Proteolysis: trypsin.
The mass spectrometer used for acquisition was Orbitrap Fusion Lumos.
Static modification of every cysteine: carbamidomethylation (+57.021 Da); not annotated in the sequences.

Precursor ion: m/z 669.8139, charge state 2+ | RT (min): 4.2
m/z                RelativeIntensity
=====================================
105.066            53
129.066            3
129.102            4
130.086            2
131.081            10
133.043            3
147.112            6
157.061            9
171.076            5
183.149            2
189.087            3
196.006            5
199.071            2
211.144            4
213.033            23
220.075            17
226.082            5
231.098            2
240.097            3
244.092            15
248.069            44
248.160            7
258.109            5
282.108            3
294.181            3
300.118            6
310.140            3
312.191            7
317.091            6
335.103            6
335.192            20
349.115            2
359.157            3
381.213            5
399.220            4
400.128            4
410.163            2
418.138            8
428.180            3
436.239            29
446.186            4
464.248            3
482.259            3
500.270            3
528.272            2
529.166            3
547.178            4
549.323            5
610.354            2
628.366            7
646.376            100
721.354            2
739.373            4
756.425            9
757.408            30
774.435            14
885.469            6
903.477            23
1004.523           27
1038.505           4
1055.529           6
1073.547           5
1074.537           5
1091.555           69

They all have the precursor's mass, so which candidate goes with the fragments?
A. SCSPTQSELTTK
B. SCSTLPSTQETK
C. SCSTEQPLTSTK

(C)

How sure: 0.99
Peak identities:
129.102	y1-H2O
130.086	y1-NH3
133.043	immonium C(cam)
147.112	y1
171.076	internal ST-H2O
183.149	internal PL-CO
189.087	internal ST
211.144	internal PL
220.075	a2
231.098	internal TE
240.097	internal EQ-H2O
248.069	b2
248.160	y2
258.109	internal EQ
294.181	internal PLT-H2O
312.191	internal PLT
317.091	b3-H2O
335.103	b3
335.192	y3
349.115	internal CST
359.157	internal TEQ
399.220	internal PLTS
418.138	b4-H2O
436.239	y4
446.186	internal STEQ
500.270	internal PLTST
547.178	b5-H2O
549.323	y5
628.366	y6-H2O
646.376	y6
756.425	y7-H2O
757.408	y7-NH3
774.435	y7
885.469	y8-H2O
903.477	y8
1004.523	y9
1073.547	y10-H2O
1074.537	y10-NH3
1091.555	y10